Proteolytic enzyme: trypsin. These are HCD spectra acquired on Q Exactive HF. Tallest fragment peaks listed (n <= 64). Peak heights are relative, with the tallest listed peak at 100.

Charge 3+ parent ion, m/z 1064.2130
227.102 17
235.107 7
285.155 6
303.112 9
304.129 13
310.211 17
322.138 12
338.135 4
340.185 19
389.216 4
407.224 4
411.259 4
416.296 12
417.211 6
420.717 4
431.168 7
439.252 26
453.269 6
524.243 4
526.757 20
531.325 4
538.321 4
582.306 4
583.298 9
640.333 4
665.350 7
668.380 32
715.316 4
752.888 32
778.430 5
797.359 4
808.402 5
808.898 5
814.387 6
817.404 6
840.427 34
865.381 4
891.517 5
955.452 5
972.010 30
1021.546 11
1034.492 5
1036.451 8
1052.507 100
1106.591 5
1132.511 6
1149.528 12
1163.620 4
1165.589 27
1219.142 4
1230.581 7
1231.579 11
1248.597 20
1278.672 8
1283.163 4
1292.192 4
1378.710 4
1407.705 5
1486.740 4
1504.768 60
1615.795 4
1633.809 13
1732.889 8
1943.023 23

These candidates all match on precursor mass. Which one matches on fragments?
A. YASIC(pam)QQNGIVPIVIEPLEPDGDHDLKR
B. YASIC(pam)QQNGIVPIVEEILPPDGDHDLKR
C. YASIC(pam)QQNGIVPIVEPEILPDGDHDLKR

YASIC(pam)QQNGIVPIVEPEILPDGDHDLKR, choice C.

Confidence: confident
What each peak is: 227.102 -> internal-EP; 235.107 -> b2; 285.155 -> internal-NGI; 303.112 -> internal-C(pam)Q; 304.129 -> b3-18; 310.211 -> internal-IVP; 322.138 -> b3; 340.185 -> internal-PEI; 416.296 -> y3; 417.211 -> b4-18; 420.717 -> y7^2; 431.168 -> internal-C(pam)QQ; 439.252 -> internal-PIVE; 453.269 -> internal-PEIL; 526.757 -> y9^2; 531.325 -> y4; 583.298 -> y10^2; 665.350 -> internal-PIVEPE; 668.380 -> y5; 752.888 -> y13^2; 808.402 -> y14-18^2; 808.898 -> y14-17^2; 817.404 -> y14^2; 840.427 -> y7; 865.381 -> b7; 955.452 -> y8; 972.010 -> y17^2; 1021.546 -> y18^2; 1034.492 -> y9-18; 1036.451 -> b9; 1052.507 -> y9; 1106.591 -> y20^2; 1132.511 -> b10-17; 1149.528 -> b10; 1163.620 -> y21^2; 1165.589 -> y10; 1219.142 -> y22-17^2; 1230.581 -> b11-18; 1231.579 -> b11-17; 1248.597 -> b11; 1278.672 -> y11; 1283.163 -> y23-17^2; 1378.710 -> y24^2; 1407.705 -> y12; 1504.768 -> y13; 1615.795 -> y14-18; 1633.809 -> y14; 1732.889 -> y15; 1943.023 -> y17